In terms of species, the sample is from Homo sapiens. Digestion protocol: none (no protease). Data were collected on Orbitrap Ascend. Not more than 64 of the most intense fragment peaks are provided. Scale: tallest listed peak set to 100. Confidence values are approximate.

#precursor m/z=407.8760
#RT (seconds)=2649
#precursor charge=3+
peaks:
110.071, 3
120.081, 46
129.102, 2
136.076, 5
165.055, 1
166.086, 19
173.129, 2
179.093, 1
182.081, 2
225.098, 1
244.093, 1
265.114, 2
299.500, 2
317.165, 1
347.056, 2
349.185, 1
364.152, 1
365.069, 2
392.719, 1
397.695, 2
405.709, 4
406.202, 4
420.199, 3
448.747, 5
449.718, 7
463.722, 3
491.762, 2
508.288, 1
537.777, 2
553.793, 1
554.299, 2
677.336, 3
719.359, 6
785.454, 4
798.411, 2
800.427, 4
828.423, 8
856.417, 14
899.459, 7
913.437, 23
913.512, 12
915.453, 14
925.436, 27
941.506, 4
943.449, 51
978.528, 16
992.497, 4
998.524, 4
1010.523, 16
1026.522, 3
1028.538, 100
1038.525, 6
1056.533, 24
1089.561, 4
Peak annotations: 166.086 y1+ | 978.528 y7+ | 553.793 y8++ | 244.093 b2+ | 719.359 b5+ | 856.417 b6+ | 943.449 b7+ | 1056.533 b8+ | 1089.561 y8-NH3+ | 420.199 b6-NH3++ | 925.436 b7-H2O+ | 1038.525 b8-H2O+ | 828.423 a6+ | 915.453 a7+ | 1028.538 a8+ | 225.098 int(HS) | 110.071 imm(H) | 120.081 imm(F) | 136.076 imm(Y)
Top candidate: DQYRRHSLF
How sure: 0.99
Alternative assignments: none found
Elemental formula: C54H80N18O15
Mass error: +0.9 ppm
Backbone bonds with an ion: 6 of 8
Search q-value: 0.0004
Protein: Bifunctional 3'-5' exonuclease/ATP-dependent helicase WRN (WRN, Q14191)
Location: 996-1004
Measured neutral mass: 1220.606 Da
Order not fixed by the main ion series: Y3-R5